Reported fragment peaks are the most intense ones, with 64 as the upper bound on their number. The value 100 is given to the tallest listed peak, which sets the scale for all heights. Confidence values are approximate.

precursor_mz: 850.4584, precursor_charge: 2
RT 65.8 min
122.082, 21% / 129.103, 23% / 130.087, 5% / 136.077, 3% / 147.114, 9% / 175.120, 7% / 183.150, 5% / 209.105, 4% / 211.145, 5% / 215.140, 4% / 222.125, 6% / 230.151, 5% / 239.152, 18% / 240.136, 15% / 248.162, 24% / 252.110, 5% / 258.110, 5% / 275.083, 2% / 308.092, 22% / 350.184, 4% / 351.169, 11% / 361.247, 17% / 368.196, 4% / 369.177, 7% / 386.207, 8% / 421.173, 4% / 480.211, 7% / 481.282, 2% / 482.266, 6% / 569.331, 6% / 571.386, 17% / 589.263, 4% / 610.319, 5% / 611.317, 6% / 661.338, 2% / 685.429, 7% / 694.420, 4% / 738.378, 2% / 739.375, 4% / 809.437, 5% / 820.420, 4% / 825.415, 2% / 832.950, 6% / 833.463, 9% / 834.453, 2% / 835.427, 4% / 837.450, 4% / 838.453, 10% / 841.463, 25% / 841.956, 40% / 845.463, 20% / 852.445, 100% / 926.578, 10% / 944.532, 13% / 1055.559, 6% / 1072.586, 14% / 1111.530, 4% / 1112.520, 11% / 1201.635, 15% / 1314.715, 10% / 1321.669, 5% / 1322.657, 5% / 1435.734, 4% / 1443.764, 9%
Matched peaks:
* 147.114 = y1 +K
* 248.162 = y2 +T
* 361.247 = y3 +I
* 571.386 = y5 +PI
* 685.429 = y6 +N
* 845.463 = y7 +C(cam)
* 944.532 = y8 +V
* 1072.586 = y9 +Q
* 1201.635 = y10 +E
* 1314.715 = y11 +L
* 1443.764 = y12 +E
* 386.207 = b3 +QKE
* 129.103 = y1-18
* 130.087 = y1-17
* 230.151 = y2-18
* 1055.559 = y9-17
* 239.152 = b2-18
* 240.136 = b2-17
* 368.196 = b3-18
* 369.177 = b3-17
* 481.282 = b4-18
* 482.266 = b4-17
* 610.319 = b5-18
* 738.378 = b6-18
* 837.450 = b7-18
* 1111.530 = b9-18
* 1112.520 = b9-17
* 1321.669 = b11-18
* 1322.657 = b11-17
* 661.338 = b11-18^2
* 1435.734 = b12-17
* 841.463 = parent-18^2
* 841.956 = parent-17^2
* 183.150 = PI-28 internal
* 211.145 = PI internal
* 215.140 = IT internal
* 258.110 = EQ internal
* 275.083 = C(cam)N internal
Peptide candidates:
* QKELEQVC(cam)NPIITK (0.99)
Elemental formula: C73H126N20O24S; Theoretical neutral mass: 1698.8975 Da; Share of listed intensity explained: 59%; Bonds covered: 11 of 13; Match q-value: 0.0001; Source protein: Heat shock 70 kDa protein cognate 4 (8027107, B7PAR6); Taxon: Ixodes scapularis; Observed mass: 1698.902 Da; Order not fixed by the main ion series: Q1-K2, P10-I11

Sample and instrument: Species listed for the study: Ixodes scapularis and Oryctolagus cuniculus. Recorded for this sample: extract: urea protein extract, trypsin digest. Digestion: trypsin. Source instrument: Q Exactive HF.